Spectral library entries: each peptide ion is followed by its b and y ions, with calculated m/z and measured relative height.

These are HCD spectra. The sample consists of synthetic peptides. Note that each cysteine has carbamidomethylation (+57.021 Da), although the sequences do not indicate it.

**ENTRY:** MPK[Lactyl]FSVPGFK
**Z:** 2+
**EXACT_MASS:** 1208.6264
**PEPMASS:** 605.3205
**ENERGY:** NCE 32
mz & relative abundance & Annotation \\
147.113 & 514 & y1 \\
229.101 & 33 & b2 \\
294.181 & 173 & y2 \\
351.203 & 125 & y3 \\
381.696 & 13 & b6^2+ \\
429.217 & 287 & b3 \\
448.255 & 881 & y4 \\
491.274 & 39 & y8^2+ \\
539.800 & 1000 & y9^2+ \\
576.285 & 69 & b4 \\
634.356 & 197 & y6 \\
663.317 & 83 & b5 \\
762.385 & 100 & b6 \\
781.424 & 396 & y7 \\
981.540 & 238 & y8 \\
1063.528 & 27 & b9 \\
1078.593 & 160 & y9 \\
$$$$

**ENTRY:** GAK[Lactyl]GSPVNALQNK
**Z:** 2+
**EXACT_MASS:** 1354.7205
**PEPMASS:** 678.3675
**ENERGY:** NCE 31
mz & relative abundance & Annotation \\
129.066 & 190 & b2 \\
147.113 & 169 & y1 \\
261.156 & 259 & y2 \\
329.182 & 866 & b3 \\
386.203 & 151 & b4 \\
389.214 & 225 & y3 \\
392.203 & 6 & b8^2+ \\
393.727 & 6 & y7^2+ \\
442.253 & 120 & y8^2+ \\
473.235 & 153 & b5 \\
485.769 & 30 & y9^2+ \\
502.298 & 255 & y4 \\
514.280 & 9 & y10^2+ \\
570.288 & 8 & b6 \\
573.336 & 204 & y5 \\
614.338 & 194 & y11^2+ \\
649.857 & 9 & y12^2+ \\
669.357 & 60 & b7 \\
687.378 & 243 & y6 \\
783.400 & 5 & b8 \\
786.447 & 53 & y7 \\
854.437 & 25 & b9 \\
883.500 & 1000 & y8 \\
967.521 & 12 & b10 \\
970.532 & 281 & y9 \\
1027.553 & 722 & y10 \\
1095.579 & 13 & b11 \\
1227.669 & 15 & y11 \\
$$$$

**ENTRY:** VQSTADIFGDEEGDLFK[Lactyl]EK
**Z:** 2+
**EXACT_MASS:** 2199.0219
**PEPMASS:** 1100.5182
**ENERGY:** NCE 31
mz & relative abundance & Annotation \\
147.113 & 173 & y1 \\
228.134 & 906 & b2 \\
276.155 & 311 & y2 \\
315.166 & 395 & b3 \\
416.214 & 107 & b4 \\
476.271 & 692 & y3 \\
487.251 & 213 & b5 \\
602.278 & 277 & b6 \\
623.340 & 516 & y4 \\
715.362 & 156 & b7 \\
736.424 & 469 & y5 \\
799.883 & 74 & y13^2+ \\
851.451 & 83 & y6 \\
862.430 & 95 & b8 \\
908.472 & 342 & y7 \\
919.452 & 26 & b9 \\
1027.465 & 21 & b18^2+ \\
1034.479 & 69 & b10 \\
1037.515 & 292 & y8 \\
1166.558 & 181 & y9 \\
1281.584 & 286 & y10 \\
1338.606 & 1000 & y11 \\
1485.674 & 995 & y12 \\
1598.758 & 173 & y13 \\
1713.785 & 302 & y14 \\
1885.870 & 29 & y16 \\
1972.902 & 108 & y17 \\
$$$$

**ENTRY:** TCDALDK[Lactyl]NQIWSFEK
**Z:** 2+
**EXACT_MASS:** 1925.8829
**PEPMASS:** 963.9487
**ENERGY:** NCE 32
mz & relative abundance & Annotation \\
147.113 & 879 & y1 \\
276.155 & 344 & y2 \\
423.224 & 303 & y3 \\
448.150 & 194 & b4 \\
469.243 & 171 & y7^2+ \\
510.256 & 1000 & y4 \\
696.335 & 961 & y5 \\
809.419 & 309 & y6 \\
826.375 & 47 & b13^2+ \\
937.478 & 93 & y7 \\
1051.521 & 55 & y8 \\
1251.637 & 314 & y9 \\
1366.664 & 125 & y10 \\
1417.642 & 42 & b11 \\
1479.748 & 24 & y11 \\
$$$$

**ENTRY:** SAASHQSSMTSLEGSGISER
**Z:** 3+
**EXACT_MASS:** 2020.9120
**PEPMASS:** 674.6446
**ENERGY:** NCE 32
mz & relative abundance & Annotation \\
159.076 & 145 & b2 \\
175.119 & 261 & y1 \\
230.114 & 36 & b3 \\
304.162 & 40 & y2 \\
317.146 & 12 & b4 \\
324.669 & 8 & y6^2+ \\
335.151 & 10 & b7^2+ \\
391.194 & 227 & y3 \\
444.187 & 76 & b9^2+ \\
454.204 & 28 & b5 \\
474.243 & 21 & y9^2+ \\
494.711 & 49 & b10^2+ \\
504.278 & 69 & y4 \\
538.227 & 40 & b11^2+ \\
561.299 & 296 & y5 \\
582.263 & 88 & b6 \\
594.769 & 6 & b12^2+ \\
648.331 & 251 & y6 \\
659.291 & 7 & b13^2+ \\
669.295 & 49 & b7 \\
705.353 & 1000 & y7 \\
756.327 & 65 & b8 \\
816.370 & 163 & b17^2+ \\
834.395 & 650 & y8 \\
887.368 & 69 & b9 \\
896.910 & 11 & y17^2+ \\
924.407 & 23 & b19^2+ \\
947.479 & 95 & y9 \\
988.415 & 55 & b10 \\
1034.511 & 92 & y10 \\
1075.447 & 95 & b11 \\
1135.559 & 38 & y11 \\
1188.531 & 3 & b12 \\
1266.599 & 5 & y12 \\
1317.574 & 9 & b13 \\
1518.649 & 6 & b16 \\
$$$$

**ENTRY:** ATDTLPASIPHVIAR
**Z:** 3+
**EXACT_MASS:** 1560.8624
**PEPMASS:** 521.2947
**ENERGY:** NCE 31
mz & relative abundance & Annotation \\
173.092 & 600 & b2 \\
175.119 & 250 & y1 \\
246.156 & 49 & y2 \\
288.119 & 34 & b3 \\
346.714 & 305 & y6^2+ \\
359.240 & 64 & y3 \\
389.167 & 172 & b4 \\
403.256 & 7 & y7^2+ \\
446.772 & 49 & y8^2+ \\
458.309 & 59 & y4 \\
482.290 & 121 & y9^2+ \\
502.251 & 44 & b5 \\
530.817 & 572 & y10^2+ \\
587.359 & 64 & y11^2+ \\
595.367 & 63 & y5 \\
637.883 & 16 & y12^2+ \\
692.420 & 1000 & y6 \\
694.383 & 23 & b14^2+ \\
695.396 & 16 & y13^2+ \\
870.457 & 8 & b9 \\
892.536 & 160 & y8 \\
963.573 & 59 & y9 \\
1060.626 & 168 & y10 \\
$$$$

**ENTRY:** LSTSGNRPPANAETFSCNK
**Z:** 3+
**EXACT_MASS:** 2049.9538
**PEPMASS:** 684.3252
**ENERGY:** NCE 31
mz & relative abundance & Annotation \\
147.113 & 250 & y1 \\
201.123 & 1000 & b2 \\
261.156 & 404 & y2 \\
302.171 & 112 & b3 \\
358.688 & 69 & b7^2+ \\
378.671 & 66 & y6^2+ \\
421.186 & 336 & y3 \\
508.218 & 628 & y4 \\
535.732 & 124 & y9^2+ \\
548.281 & 26 & b11^2+ \\
655.287 & 391 & y5 \\
716.369 & 188 & b7 \\
746.354 & 141 & y13^2+ \\
756.334 & 652 & y6 \\
803.376 & 38 & y14^2+ \\
831.886 & 272 & y15^2+ \\
875.402 & 96 & y16^2+ \\
885.377 & 135 & y7 \\
925.926 & 538 & y17^2+ \\
952.931 & 163 & b18^2+ \\
956.414 & 291 & y8 \\
969.442 & 179 & y18^2+ \\
1070.457 & 45 & y9 \\
1166.591 & 74 & b12 \\
1238.547 & 157 & y11 \\
$$$$

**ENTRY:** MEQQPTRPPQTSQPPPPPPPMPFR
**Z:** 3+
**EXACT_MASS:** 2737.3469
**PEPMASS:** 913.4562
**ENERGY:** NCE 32
mz & relative abundance & Annotation \\
175.119 & 401 & y1 \\
210.124 & 30 & y3^2+ \\
261.090 & 99 & b2 \\
372.697 & 111 & y6^2+ \\
389.149 & 204 & b3 \\
421.223 & 253 & y7^2+ \\
469.749 & 399 & y8^2+ \\
517.208 & 186 & b4 \\
518.276 & 297 & y9^2+ \\
566.802 & 339 & y10^2+ \\
615.329 & 1000 & y11^2+ \\
679.358 & 54 & y12^2+ \\
755.359 & 20 & b13^2+ \\
803.886 & 45 & b14^2+ \\
841.439 & 193 & y7 \\
852.412 & 52 & b15^2+ \\
871.409 & 101 & b7 \\
938.492 & 290 & y8 \\
1035.544 & 250 & y9 \\
1063.054 & 37 & y19^2+ \\
1111.581 & 182 & y20^2+ \\
1132.597 & 415 & y10 \\
1160.564 & 22 & b21^2+ \\
1193.573 & 9 & b10 \\
1229.650 & 189 & y11 \\
1282.625 & 9 & b23^2+ \\
1304.161 & 9 & y23^2+ \\
1381.653 & 21 & b12 \\
1509.711 & 269 & b13 \\
$$$$

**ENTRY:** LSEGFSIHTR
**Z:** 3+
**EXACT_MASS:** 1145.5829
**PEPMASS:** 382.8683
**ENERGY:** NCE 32
mz & relative abundance & Annotation \\
175.119 & 1000 & y1 \\
201.123 & 258 & b2 \\
207.116 & 229 & y3^2+ \\
263.658 & 79 & y4^2+ \\
276.167 & 365 & y2 \\
307.174 & 222 & y5^2+ \\
380.709 & 197 & y6^2+ \\
409.219 & 384 & y7^2+ \\
413.226 & 633 & y3 \\
473.741 & 163 & y8^2+ \\
517.257 & 325 & y9^2+ \\
526.310 & 279 & y4 \\
613.342 & 825 & y5 \\
734.372 & 19 & b7 \\
760.410 & 160 & y6 \\
817.432 & 811 & y7 \\
$$$$

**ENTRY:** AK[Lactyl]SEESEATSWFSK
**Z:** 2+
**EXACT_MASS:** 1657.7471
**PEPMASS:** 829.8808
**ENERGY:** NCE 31
mz & relative abundance & Annotation \\
147.113 & 453 & y1 \\
234.145 & 169 & y2 \\
272.160 & 1000 & b2 \\
359.193 & 525 & b3 \\
381.213 & 358 & y3 \\
503.222 & 72 & b9^2+ \\
567.293 & 84 & y4 \\
617.278 & 101 & b5 \\
654.325 & 96 & y5 \\
704.310 & 248 & b6 \\
755.372 & 185 & y6 \\
826.409 & 127 & y7 \\
833.352 & 7 & b7 \\
904.389 & 9 & b8 \\
955.452 & 35 & y8 \\
1042.484 & 190 & y9 \\
1171.527 & 137 & y10 \\
1300.569 & 132 & y11 \\
1387.601 & 216 & y12 \\
$$$$

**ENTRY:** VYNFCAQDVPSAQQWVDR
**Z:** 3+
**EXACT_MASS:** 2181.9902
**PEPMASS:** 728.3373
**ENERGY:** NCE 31
mz & relative abundance & Annotation \\
175.119 & 368 & y1 \\
263.139 & 186 & b2 \\
288.150 & 98 & y4^2+ \\
290.146 & 60 & y2 \\
377.182 & 236 & b3 \\
389.214 & 76 & y3 \\
495.244 & 7 & y8^2+ \\
524.250 & 106 & b4 \\
543.770 & 633 & y9^2+ \\
575.294 & 257 & y4 \\
593.304 & 5 & y10^2+ \\
650.818 & 37 & y11^2+ \\
684.281 & 126 & b5 \\
703.352 & 296 & y5 \\
750.365 & 13 & y13^2+ \\
755.318 & 30 & b6 \\
831.411 & 255 & y6 \\
883.377 & 14 & b7 \\
902.448 & 233 & y7 \\
989.480 & 367 & y8 \\
998.404 & 298 & b8 \\
1042.468 & 40 & y17^2+ \\
1086.533 & 1000 & y9 \\
1097.472 & 43 & b9 \\
1185.601 & 32 & y10 \\
1300.628 & 10 & y11 \\
$$$$

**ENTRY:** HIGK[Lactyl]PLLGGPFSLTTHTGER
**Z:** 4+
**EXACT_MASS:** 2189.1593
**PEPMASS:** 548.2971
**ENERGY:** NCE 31
mz & relative abundance & Annotation \\
170.101 & 25 & b4^3+ \\
175.119 & 1000 & y1 \\
251.150 & 69 & b2 \\
254.648 & 146 & b4^2+ \\
303.174 & 413 & b5^2+ \\
359.716 & 204 & b6^2+ \\
444.769 & 55 & b8^2+ \\
508.288 & 250 & b4 \\
574.788 & 67 & y10^2+ \\
599.290 & 92 & y5 \\
623.315 & 125 & y11^2+ \\
647.346 & 377 & y18^3+ \\
680.336 & 111 & y13^2+ \\
700.337 & 152 & y6 \\
718.425 & 177 & b6 \\
736.878 & 51 & y14^2+ \\
801.385 & 168 & y7 \\
831.509 & 21 & b7 \\
888.530 & 52 & b8 \\
914.469 & 39 & y8 \\
945.552 & 57 & b9 \\
970.515 & 61 & y18^2+ \\
$$$$

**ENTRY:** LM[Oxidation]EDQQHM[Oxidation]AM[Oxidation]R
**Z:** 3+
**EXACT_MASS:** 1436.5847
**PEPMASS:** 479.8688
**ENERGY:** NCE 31
mz & relative abundance & Annotation \\
175.119 & 273 & y1 \\
261.127 & 286 & b2 \\
322.154 & 55 & y2 \\
339.147 & 110 & y5^2+ \\
393.191 & 101 & y3 \\
467.205 & 103 & y7^2+ \\
505.196 & 30 & b4 \\
524.719 & 183 & y8^2+ \\
540.227 & 103 & y4 \\
589.240 & 1000 & y9^2+ \\
633.255 & 90 & b5 \\
662.758 & 454 & y10^2+ \\
677.286 & 181 & y5 \\
805.344 & 80 & y6 \\
933.403 & 82 & y7 \\
1048.430 & 57 & y8 \\
$$$$

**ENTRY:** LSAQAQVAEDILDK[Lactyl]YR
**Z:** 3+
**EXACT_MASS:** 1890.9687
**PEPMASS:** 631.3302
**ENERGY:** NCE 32
mz & relative abundance & Annotation \\
175.119 & 453 & y1 \\
201.123 & 344 & b2 \\
338.182 & 86 & y2 \\
383.708 & 114 & y5^2+ \\
400.219 & 41 & b4 \\
538.298 & 403 & y3 \\
599.315 & 208 & b6 \\
653.325 & 996 & y4 \\
698.383 & 167 & b7 \\
711.367 & 60 & y11^2+ \\
766.409 & 1000 & y5 \\
769.420 & 45 & b8 \\
879.493 & 59 & y6 \\
994.520 & 228 & y7 \\
1013.490 & 23 & b10 \\
1123.563 & 105 & y8 \\
1126.574 & 45 & b11 \\
$$$$